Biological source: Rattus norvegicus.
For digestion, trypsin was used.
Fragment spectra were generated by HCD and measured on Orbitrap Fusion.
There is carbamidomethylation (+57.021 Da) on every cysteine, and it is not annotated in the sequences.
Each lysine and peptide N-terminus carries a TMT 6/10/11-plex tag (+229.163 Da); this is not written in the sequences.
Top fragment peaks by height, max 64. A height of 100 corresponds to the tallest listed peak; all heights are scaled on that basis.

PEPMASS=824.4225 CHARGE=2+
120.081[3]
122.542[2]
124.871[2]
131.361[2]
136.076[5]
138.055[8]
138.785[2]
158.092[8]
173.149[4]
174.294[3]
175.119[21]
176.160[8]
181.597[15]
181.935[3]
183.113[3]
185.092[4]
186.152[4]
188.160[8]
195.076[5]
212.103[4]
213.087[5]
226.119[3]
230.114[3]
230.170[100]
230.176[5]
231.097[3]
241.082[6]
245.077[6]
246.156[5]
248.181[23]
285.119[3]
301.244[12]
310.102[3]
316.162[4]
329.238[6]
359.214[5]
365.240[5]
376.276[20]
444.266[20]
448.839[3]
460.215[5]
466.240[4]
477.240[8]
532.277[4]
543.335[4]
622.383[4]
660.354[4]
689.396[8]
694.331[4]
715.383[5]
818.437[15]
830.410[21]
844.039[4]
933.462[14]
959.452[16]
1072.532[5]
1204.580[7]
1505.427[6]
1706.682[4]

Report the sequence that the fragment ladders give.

The precursor m/z of 824.4225 at charge 2+ translates to a neutral mass of 1646.830 Da.

y series | from C-terminus | start H2O + H+ (19.018):
y1 175.119: +156.101 = R
y2 246.156: +71.037 = A
y? 477.240: +231.084 = a gap that could be A + C(+57.02)
y? 689.396: +212.156 = a gap that could be L/I + V
y? 818.437: +129.041 = E
y? 933.462: +115.025 = D
y? 1204.580: +271.118 = a gap that could be D + R
From the final y ion to the full peptide (MH+): 443.26 = a gap that could be D + V, after taking off the terminal +229.16

b ions: N-terminus first, starting mass one proton (1.007):
b1 329.238: +328.231 = V with the terminal +229.16
b2 444.266: +115.028 = D
b3 543.335: +99.069 = V
b5 715.383: +172.048 = a gap that could be D + G
b6 830.410: +115.027 = D
b7 959.452: +129.042 = E
b8 1072.532: +113.080 = L/I

b 1072.532 plus y 477.240 differs from the neutral mass plus two protons by 99.07 = V

Combined: VDV<172.048>DELV<231.084>AR. These steps give only the mass of each gap. Each L may be isoleucine.

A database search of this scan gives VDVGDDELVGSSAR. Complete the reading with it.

Gap 172.048 -> GD (172.048)
Gap 231.084 -> GSS (231.086)
The whole peptide comes to 1646.831 Da, against 1646.830 measured.

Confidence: secure, 99%
Matched peaks:
158.092 → y1-17
175.119 → y1
230.170 → whole tag
246.156 → y2
301.244 → a1
316.162 → y3-17
329.238 → b1
444.266 → b2
460.215 → y5-17
477.240 → y5
543.335 → b3
689.396 → y7
715.383 → b5
818.437 → y8
830.410 → b6
933.462 → y9
959.452 → b7
1072.532 → b8
1204.580 → y12